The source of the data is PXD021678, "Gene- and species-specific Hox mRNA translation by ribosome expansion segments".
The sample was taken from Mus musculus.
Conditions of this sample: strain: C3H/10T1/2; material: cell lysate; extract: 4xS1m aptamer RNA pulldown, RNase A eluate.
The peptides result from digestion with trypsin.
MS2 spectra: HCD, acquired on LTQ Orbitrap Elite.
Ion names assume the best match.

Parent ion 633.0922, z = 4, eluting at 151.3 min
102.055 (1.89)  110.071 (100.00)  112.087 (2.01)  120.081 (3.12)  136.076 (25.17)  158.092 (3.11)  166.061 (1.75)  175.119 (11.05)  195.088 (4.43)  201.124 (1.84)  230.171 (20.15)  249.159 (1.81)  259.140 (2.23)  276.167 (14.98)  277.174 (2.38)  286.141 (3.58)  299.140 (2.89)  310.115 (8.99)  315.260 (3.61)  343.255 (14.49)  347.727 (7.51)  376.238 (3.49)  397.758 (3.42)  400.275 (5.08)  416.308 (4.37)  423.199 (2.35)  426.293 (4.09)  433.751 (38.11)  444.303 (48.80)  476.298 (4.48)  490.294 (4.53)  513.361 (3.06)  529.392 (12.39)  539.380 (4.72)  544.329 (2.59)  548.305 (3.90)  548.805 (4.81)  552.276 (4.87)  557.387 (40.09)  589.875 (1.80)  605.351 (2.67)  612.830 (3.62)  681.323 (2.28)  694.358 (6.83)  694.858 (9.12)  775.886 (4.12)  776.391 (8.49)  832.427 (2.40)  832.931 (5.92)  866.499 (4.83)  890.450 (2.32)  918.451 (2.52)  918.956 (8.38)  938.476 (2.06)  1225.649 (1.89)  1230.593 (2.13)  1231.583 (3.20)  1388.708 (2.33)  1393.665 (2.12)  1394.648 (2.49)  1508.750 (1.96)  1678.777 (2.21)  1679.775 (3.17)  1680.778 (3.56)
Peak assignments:
y1+: 175.12
y2+: 276.17
y4+: 552.28
y5+: 681.32
y7++: 548.31
y8++: 612.83
y9++: 694.36
y10++: 775.89
y11++: 832.43
y13++: 918.45
b1+: 343.26
b2+: 444.30
b3+: 557.39
b4++: 347.73
b5++: 376.24
b6+: 866.50
b6++: 433.75
b7++: 490.29
y1-NH3+: 158.09
y2-NH3+: 259.14
b2-H2O+: 426.29
b3-H2O+: 539.38
a1+: 315.26
a2+: 416.31
a3+: 529.39
internal-HG: 195.09
internal-GDL: 286.14
internal-HGD: 310.12
internal-IHGD: 423.20
internal-EGK(+229.16): 544.33
Imm-E: 102.06
Imm-H: 110.07
Imm-R-NH3: 112.09
Imm-F: 120.08
Imm-Y: 136.08
intact tag: 230.17
y7++ iso1: 548.81
y9++ iso1: 694.86
Match: (+229.16)-LTIHGDLYYEGK(+229.16)EFETR
Match probability: 0.99
Modified residues: a TMT 6/10/11-plex tag on the N-terminus and a TMT 6/10/11-plex tag on K12
Elemental formula: C110[13C]8H179N25[15N]2O34
Theoretical neutral mass: 2528.3317 Da
Precursor error: +3.2 ppm
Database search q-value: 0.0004
From protein: Splicing factor 3B subunit 2 (Sf3b2, Q3UJB0)
Residues: 567-583
Observed mass: 2528.340 Da
Order not fixed by the main ion series: G11-K12, F14-E15